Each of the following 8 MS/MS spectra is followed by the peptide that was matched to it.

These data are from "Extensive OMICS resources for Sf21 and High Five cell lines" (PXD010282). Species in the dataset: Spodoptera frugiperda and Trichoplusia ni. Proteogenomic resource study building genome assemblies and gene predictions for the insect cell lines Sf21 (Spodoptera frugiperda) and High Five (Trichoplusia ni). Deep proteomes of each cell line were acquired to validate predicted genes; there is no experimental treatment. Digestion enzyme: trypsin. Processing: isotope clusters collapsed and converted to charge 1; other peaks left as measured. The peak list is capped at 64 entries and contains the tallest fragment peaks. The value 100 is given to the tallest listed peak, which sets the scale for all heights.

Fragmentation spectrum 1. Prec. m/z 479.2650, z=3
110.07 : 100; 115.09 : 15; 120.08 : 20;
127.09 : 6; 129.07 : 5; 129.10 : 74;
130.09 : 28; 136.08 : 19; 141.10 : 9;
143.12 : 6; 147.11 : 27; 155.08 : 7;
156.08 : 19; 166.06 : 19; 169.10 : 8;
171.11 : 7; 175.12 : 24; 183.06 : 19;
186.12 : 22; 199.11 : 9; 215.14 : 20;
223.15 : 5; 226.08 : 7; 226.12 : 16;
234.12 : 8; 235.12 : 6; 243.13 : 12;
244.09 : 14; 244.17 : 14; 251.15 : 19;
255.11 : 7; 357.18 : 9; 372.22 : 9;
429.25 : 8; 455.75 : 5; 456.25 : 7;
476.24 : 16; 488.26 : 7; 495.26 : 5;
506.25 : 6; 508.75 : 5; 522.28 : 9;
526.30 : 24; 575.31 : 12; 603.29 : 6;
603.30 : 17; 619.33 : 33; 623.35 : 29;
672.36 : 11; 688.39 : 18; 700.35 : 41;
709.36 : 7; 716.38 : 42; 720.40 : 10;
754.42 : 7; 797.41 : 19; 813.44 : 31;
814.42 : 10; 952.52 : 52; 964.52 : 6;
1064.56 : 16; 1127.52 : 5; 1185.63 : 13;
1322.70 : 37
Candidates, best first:
1. IHDRPPPPPGPQK - confident
Mass error: -0.0 ppm | Explained intensity: 52% | Source protein: Poly(A) polymerase (LOC118276645, A0A2H1VVS6) | Location: 556-568
Explained peaks: Imm-H at 110.07; int. PG-CO at 127.09; y1-H2O at 129.10; y1-NH3 at 130.09; y1 at 147.11; int. PG at 155.08; a2 at 223.15; int. PQ at 226.12; b2 at 251.15; y3 at 372.22; y4 at 429.25; b8²⁺ at 455.75; int. HDRP at 506.25; b4 at 522.28; y5 at 526.30; b5 at 619.33; y6 at 623.35; a6 at 688.39; b6 at 716.38; y7 at 720.40; b7 at 813.44; b10 at 1064.56; y11 at 1185.63; y12 at 1322.70

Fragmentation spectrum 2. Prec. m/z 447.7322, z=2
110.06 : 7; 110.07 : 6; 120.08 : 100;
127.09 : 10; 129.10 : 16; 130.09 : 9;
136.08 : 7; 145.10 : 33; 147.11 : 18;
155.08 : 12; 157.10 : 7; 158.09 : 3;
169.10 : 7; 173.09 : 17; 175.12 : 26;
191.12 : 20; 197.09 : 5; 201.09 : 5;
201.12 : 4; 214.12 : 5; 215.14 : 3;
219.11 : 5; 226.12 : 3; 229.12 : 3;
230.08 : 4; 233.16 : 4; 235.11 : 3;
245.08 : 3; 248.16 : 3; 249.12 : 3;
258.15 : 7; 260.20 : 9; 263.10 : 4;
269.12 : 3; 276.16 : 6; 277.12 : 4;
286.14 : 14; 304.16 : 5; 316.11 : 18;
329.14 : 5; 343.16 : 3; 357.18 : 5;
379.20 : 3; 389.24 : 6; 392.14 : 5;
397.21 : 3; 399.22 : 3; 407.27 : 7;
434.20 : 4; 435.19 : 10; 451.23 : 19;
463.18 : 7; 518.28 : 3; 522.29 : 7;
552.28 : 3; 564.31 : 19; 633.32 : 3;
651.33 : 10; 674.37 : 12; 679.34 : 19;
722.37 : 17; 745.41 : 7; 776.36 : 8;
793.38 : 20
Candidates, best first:
1. ATAEDFIK - confident
Mass error: +0.4 ppm | Explained intensity: 46%
Explained peaks: Imm-F at 120.08; y1-H2O at 129.10; y1-NH3 at 130.09; a2 at 145.10; y1 at 147.11; b2-H2O at 155.08; b2 at 173.09; b3-H2O at 226.12; y2 at 260.20; int. AED at 316.11; int. EDF at 392.14; y3 at 407.27; int. AEDF at 463.18; y4 at 522.29; y5-H2O at 633.32; y5 at 651.33; y6 at 722.37

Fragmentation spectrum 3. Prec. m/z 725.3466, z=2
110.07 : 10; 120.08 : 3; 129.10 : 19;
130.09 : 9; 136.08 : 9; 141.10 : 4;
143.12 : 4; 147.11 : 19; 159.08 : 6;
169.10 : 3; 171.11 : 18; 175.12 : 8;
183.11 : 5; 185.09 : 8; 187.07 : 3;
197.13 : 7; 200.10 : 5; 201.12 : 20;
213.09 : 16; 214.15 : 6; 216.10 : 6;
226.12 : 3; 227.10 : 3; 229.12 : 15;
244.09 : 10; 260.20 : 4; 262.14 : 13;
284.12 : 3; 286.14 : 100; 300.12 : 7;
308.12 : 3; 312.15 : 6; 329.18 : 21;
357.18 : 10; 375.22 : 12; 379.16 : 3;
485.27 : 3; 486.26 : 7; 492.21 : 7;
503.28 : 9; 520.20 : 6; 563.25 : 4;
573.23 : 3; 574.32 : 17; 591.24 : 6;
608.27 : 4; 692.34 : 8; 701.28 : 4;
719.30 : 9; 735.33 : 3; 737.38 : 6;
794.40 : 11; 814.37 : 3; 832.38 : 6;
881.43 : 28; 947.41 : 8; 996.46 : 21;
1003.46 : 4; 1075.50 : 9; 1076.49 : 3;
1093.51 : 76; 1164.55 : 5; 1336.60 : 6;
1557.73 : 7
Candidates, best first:
1. LGDAPDSGYAQLDK - confident
Mass error: +0.2 ppm | Explained intensity: 82%
Explained peaks: y1-H2O at 129.10; y1-NH3 at 130.09; Imm-Y at 136.08; int. AP-CO at 141.10; a2 at 143.12; y1 at 147.11; int. DA-CO at 159.08; int. AP at 169.10; b2 at 171.11; int. PD-CO at 185.09; int. DA at 187.07; int. AQ at 200.10; int. LD-CO at 201.12; int. PD at 213.09; int. LD at 229.12; int. GDA at 244.09; y2 at 262.14; int. DAP at 284.12; b3 at 286.14; int. PDS at 300.12; int. SGY at 308.12; a4 at 329.18; b4 at 357.18; y3 at 375.22; int. SGYA at 379.16; y4-H2O at 485.27; y4-NH3 at 486.26; y4 at 503.28; int. PDSGY at 520.20; y5 at 574.32; int. PDSGYA at 591.24; y6 at 737.38; y7 at 794.40; y8 at 881.43; b10 at 947.41; y9 at 996.46; y10-H2O at 1075.50; y10-NH3 at 1076.49; y10 at 1093.51; y11 at 1164.55; y13 at 1336.60

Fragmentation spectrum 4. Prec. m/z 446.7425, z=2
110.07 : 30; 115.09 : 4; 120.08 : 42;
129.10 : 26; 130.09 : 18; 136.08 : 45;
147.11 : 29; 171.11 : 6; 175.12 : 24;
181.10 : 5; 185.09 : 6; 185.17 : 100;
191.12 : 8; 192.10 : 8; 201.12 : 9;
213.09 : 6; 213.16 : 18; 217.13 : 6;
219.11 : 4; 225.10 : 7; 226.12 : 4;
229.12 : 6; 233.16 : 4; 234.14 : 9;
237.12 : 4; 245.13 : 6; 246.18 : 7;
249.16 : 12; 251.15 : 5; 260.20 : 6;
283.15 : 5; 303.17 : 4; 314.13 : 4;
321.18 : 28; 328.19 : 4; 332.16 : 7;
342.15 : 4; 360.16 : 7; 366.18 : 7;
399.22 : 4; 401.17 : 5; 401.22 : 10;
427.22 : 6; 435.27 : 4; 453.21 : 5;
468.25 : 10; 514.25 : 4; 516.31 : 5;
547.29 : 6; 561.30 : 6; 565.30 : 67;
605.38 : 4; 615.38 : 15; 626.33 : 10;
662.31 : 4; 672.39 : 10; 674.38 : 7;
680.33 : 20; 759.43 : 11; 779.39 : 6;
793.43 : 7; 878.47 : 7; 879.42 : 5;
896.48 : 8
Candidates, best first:
1. LVDPFSSK - fairly confident
2. IVDPFSSK - doubtful
The sequence fits with Ile and with Leu.
Mass error: +0.3 ppm | Explained intensity: 56%
Explained peaks under the best match: Imm-F at 120.08; y1-H2O at 129.10; y1-NH3 at 130.09; y1 at 147.11; int. DP-CO at 185.09; a2 at 185.17; int. DP at 213.09; b2 at 213.16; int. PF-CO at 217.13; y2 at 234.14; int. PF at 245.13; y5²⁺ at 283.15; y3-H2O at 303.17; y3 at 321.18; b3 at 328.19; int. PFS at 332.16; int. DPF at 360.16; y4 at 468.25; y5-H2O at 547.29; y5 at 565.30; y6 at 680.33; y7 at 779.39

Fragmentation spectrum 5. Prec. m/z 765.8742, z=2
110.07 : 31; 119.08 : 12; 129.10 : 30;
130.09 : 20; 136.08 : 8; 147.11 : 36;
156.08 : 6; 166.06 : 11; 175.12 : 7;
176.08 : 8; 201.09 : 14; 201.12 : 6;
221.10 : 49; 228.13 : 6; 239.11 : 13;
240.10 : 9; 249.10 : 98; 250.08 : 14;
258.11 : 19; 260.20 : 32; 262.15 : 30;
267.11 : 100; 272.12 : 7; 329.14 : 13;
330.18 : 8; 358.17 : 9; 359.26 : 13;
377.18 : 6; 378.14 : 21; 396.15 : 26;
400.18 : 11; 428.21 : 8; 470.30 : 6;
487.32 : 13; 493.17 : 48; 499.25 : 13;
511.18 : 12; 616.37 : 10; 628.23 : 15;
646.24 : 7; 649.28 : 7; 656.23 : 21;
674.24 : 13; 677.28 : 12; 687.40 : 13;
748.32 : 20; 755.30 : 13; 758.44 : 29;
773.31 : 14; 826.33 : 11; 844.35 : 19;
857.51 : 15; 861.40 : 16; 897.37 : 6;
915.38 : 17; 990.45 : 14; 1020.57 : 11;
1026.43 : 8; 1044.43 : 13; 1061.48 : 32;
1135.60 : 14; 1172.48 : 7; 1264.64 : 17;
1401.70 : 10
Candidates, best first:
1. EHEDYVAAEQVLK - confident
Mass error: -1.5 ppm | Explained intensity: 71% | Source protein: Tubulin-specific chaperone A (LOC126910587, A0A9R0DC61) | Location: 90-102
Explained peaks: Imm-H at 110.07; y1-H2O at 129.10; y1-NH3 at 130.09; Imm-Y at 136.08; y1 at 147.11; int. AE at 201.09; int. QV at 228.13; a2 at 239.11; b2-H2O at 249.10; y2 at 260.20; b2 at 267.11; int. AAE at 272.12; int. AEQ at 329.14; y3 at 359.26; b3-H2O at 378.14; b3 at 396.15; int. AAEQ at 400.18; int. AEQV at 428.21; y4-NH3 at 470.30; y4 at 487.32; b4-H2O at 493.17; b4 at 511.18; y5 at 616.37; a5 at 646.24; b5-H2O at 656.23; b5 at 674.24; y6 at 687.40; b6-H2O at 755.30; y7 at 758.44; b6 at 773.31; b7-H2O at 826.33; b7 at 844.35; y8 at 857.51; b8-H2O at 897.37; b8 at 915.38; y9 at 1020.57; b9 at 1044.43; y10 at 1135.60; b10 at 1172.48; y11 at 1264.64; y12 at 1401.70

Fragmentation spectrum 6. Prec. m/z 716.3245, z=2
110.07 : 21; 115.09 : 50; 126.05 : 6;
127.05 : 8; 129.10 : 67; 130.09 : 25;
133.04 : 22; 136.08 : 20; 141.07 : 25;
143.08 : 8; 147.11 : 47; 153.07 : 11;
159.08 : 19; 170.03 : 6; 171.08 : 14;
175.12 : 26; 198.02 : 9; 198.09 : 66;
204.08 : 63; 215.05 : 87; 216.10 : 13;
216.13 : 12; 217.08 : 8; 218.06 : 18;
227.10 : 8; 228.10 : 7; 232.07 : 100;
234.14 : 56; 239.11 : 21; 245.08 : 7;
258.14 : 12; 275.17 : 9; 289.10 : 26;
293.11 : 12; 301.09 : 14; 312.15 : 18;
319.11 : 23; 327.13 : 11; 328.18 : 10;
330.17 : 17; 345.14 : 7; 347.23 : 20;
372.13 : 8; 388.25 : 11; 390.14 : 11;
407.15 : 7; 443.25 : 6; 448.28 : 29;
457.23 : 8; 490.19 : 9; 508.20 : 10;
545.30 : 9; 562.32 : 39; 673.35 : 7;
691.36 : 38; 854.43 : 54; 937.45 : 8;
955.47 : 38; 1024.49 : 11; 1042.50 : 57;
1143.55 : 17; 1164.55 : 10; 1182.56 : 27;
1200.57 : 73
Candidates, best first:
1. AC(+57.02)GTSTYENTLSK - confident
Mass error: -0.2 ppm | Explained intensity: 73%
Explained peaks: y1-H2O at 129.10; y1-NH3 at 130.09; Imm-C(cam) at 133.04; Imm-Y at 136.08; int. GT-H2O at 141.07; y1 at 147.11; int. GT at 159.08; int. NT-H2O at 198.09; a2 at 204.08; int. NT at 216.10; y2-H2O at 216.13; int. C(+57.02)G at 218.06; b2 at 232.07; y2 at 234.14; b3 at 289.10; int. YE at 293.11; int. C(+57.02)GT-H2O at 301.09; int. C(+57.02)GT at 319.11; int. ENT-H2O at 327.13; int. ENT at 345.14; y3 at 347.23; b4-H2O at 372.13; b4 at 390.14; y4 at 448.28; int. TYEN at 508.20; y5-NH3 at 545.30; y5 at 562.32; y6-H2O at 673.35; y6 at 691.36; y7 at 854.43; y8-H2O at 937.45; y8 at 955.47; y9-H2O at 1024.49; y9 at 1042.50; y10 at 1143.55; y11-H2O at 1182.56; y11 at 1200.57

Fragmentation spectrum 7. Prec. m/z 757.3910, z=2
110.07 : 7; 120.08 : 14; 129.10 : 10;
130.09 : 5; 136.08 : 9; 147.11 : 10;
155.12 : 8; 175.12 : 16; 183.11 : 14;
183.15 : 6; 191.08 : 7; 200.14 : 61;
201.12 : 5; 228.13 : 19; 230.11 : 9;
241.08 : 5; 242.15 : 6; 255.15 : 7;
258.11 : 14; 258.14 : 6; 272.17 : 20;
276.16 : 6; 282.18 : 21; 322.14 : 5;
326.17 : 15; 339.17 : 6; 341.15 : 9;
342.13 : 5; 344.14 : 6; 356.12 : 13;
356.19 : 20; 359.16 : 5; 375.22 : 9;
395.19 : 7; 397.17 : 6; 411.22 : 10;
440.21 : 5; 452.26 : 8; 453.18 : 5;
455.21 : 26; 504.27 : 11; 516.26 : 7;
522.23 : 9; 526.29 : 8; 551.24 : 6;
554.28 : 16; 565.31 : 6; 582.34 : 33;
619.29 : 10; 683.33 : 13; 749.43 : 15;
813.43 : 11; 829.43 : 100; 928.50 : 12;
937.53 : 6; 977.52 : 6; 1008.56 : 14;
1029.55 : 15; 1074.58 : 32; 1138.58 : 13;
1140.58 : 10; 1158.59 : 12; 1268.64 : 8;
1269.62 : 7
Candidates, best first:
1. NLQETVPLDEVEK - confident
Mass error: +0.2 ppm | Explained intensity: 52%
Explained peaks: y1-H2O at 129.10; y1-NH3 at 130.09; y1 at 147.11; a2 at 200.14; b2 at 228.13; y2-H2O at 258.14; y2 at 276.16; int. PLD at 326.17; b3-NH3 at 339.17; int. QET-H2O at 341.15; int. DEV at 344.14; b3 at 356.19; int. QET at 359.16; y3 at 375.22; int. PLDE at 455.21; y4 at 504.27; int. PLDEV at 554.28; y5 at 619.29; int. PLDEVE at 683.33; y7 at 829.43; y8 at 928.50; y9 at 1029.55; y10-H2O at 1140.58; y10 at 1158.59; y11-H2O at 1268.64; y11-NH3 at 1269.62

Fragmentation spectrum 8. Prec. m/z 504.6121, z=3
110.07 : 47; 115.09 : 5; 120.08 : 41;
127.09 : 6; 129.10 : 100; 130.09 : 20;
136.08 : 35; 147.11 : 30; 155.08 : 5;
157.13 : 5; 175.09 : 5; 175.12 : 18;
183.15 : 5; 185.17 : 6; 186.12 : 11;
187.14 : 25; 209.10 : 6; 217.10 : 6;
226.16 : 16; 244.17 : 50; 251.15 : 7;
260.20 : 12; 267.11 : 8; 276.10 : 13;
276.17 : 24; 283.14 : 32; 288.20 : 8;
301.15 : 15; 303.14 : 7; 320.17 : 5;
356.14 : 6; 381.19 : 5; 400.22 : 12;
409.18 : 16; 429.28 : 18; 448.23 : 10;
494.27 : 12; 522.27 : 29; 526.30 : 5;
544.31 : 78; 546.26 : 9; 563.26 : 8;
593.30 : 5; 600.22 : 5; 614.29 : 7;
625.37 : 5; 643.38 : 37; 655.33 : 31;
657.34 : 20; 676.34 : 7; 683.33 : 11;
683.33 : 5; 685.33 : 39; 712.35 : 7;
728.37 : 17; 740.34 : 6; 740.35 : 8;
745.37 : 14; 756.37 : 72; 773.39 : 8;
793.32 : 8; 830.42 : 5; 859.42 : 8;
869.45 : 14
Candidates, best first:
1. AAEHLYAIVDGKPK - confident
Mass error: +0.1 ppm | Explained intensity: 65%
Explained peaks: Imm-H at 110.07; a2 at 115.09; y1-H2O at 129.10; y1-NH3 at 130.09; Imm-Y at 136.08; y1 at 147.11; int. GK at 186.12; y2-H2O at 226.16; y2 at 244.17; int. HL at 251.15; int. EH at 267.11; int. DGK at 301.15; a4 at 381.19; int. VDGK at 400.22; b4 at 409.18; y4 at 429.28; a5 at 494.27; b5 at 522.27; y5-H2O at 526.30; y5 at 544.31; y6-H2O at 625.37; y6 at 643.38; a6 at 657.34; b6 at 685.33; a7 at 728.37; b7 at 756.37; b8 at 869.45